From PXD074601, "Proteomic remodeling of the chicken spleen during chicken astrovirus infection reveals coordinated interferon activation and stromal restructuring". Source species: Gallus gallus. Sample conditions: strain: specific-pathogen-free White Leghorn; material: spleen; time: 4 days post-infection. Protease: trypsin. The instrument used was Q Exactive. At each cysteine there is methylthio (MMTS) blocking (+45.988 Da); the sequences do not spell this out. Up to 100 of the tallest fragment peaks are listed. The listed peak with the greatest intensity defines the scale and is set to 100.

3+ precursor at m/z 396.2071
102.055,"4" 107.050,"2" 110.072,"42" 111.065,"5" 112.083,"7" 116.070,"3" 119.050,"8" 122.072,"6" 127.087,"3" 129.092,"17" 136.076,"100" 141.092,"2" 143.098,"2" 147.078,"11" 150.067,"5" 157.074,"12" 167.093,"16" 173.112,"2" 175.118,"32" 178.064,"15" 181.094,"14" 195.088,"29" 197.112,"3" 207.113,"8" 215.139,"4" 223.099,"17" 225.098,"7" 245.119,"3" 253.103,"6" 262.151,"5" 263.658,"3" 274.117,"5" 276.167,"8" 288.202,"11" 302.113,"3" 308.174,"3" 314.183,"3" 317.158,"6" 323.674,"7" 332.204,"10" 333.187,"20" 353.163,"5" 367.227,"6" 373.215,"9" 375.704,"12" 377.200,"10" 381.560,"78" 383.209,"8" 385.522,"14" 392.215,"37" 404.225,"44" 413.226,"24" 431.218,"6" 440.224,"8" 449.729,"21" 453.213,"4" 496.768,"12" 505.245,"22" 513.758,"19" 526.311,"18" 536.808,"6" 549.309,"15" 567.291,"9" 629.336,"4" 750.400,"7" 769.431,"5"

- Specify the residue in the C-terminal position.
  Arginine (R).

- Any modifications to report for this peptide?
  No modification to report.

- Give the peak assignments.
  175.118 y1, 276.167 y2, 413.226 y3, 526.311 y4, 263.658 y4++, 750.400 y6, 375.704 y6++, 440.224 y7++, 496.768 y8++, 377.200 y9+++, 195.088 b2, 308.174 b3, 323.674 y5-NH3++, 431.218 y7-H2O++, 167.093 a2, 102.055 immonium E, 110.072 immonium H

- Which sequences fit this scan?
  1) GHLESHLHTR	99%